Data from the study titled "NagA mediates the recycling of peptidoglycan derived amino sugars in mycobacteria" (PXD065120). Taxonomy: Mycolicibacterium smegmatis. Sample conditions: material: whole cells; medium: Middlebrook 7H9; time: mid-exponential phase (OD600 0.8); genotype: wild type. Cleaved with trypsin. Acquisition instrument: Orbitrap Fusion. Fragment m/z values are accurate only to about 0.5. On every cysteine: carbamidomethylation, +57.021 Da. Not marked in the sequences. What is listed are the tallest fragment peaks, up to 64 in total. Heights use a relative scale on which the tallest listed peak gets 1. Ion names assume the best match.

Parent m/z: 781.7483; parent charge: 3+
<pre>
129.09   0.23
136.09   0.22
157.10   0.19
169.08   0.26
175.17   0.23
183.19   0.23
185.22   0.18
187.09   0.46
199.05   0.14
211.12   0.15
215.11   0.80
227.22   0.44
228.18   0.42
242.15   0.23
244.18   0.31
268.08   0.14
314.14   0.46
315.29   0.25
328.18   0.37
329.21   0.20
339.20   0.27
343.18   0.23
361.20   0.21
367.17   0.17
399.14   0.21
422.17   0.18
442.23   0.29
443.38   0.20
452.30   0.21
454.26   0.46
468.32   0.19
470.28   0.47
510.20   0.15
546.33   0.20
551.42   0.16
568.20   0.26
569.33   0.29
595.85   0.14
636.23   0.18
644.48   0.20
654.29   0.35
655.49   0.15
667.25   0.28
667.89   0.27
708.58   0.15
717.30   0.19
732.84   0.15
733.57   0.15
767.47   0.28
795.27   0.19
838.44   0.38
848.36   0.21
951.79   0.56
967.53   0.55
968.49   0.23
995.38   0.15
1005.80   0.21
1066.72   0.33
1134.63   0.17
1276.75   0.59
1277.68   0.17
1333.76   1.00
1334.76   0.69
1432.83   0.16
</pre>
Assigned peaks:
mz,ion
175.17,y1+
454.26,y4+
654.29,y6+
767.47,y7+
838.44,y8+
967.53,y9+
1066.72,y10+
1276.75,y12+
1333.76,y13+
667.25,y13++
1432.83,y14+
717.30,y14++
951.79,y19++
215.11,b2+
314.14,b3+
442.23,b4+
157.10,y1-H2O+
636.23,y6-H2O+
187.09,a2+
655.49,y6+ iso1
968.49,y9+ iso1
1334.76,y13+ iso1
Ranking: {"VDVQPETAAVGPLVEALAEHAAR": "99%"}
Elemental formula: C102H167N29O34
Calculated monoisotopic mass: 2342.2230 Da
Precursor error: +0.0 ppm
Intensity explained: 49%
Neutral mass: 2342.223 Da
Order not fixed by the main ion series: V1-D2, P5-A9, P12-L13, A18-E19, H20-A22